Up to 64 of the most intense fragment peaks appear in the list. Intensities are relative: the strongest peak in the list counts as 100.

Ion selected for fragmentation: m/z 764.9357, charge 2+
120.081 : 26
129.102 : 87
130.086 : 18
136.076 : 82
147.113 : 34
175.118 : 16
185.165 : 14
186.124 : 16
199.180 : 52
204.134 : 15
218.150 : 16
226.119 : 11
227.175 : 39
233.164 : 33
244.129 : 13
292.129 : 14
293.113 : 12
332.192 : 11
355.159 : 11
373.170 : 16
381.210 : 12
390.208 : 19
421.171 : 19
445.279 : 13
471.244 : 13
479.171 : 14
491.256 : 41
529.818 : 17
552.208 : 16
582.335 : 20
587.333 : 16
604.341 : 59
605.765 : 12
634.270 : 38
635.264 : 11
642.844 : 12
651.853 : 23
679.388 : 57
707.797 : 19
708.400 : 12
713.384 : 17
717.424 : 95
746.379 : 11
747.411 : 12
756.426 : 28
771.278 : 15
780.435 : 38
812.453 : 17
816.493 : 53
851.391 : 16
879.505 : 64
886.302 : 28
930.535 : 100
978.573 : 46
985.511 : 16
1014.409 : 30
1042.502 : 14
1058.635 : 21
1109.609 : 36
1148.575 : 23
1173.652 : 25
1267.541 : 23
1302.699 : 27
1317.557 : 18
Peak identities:
175.12 → y1
199.18 → a2
227.18 → b2
244.13 → DK internal
355.16 → EDK-H2O internal
373.17 → EDK internal
390.21 → y4
471.24 → b4
491.26 → y5
529.82 → y10^2
587.33 → y11^2
604.34 → y6
642.84 → y12-H2O^2
651.85 → y12^2
708.40 → y13^2
713.38 → b6
717.42 → y7
756.43 → prec-NH3^2
812.45 → b7
816.49 → y8
930.54 → y9
1058.64 → y10
1173.65 → y11
1302.70 → y12
Proposed sequence: LLEDKNVIITGASR (confident)
Modifications: none
Elemental formula: C66H117N19O22
Backbone bonds with an ion: 11 of 13
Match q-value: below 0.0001
Measured neutral mass: 1527.857 Da

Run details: Organism: Maribacter sp. MAR_2009_72. Protease: trypsin. Instrument used: Q Exactive HF. Fragmentation used: HCD.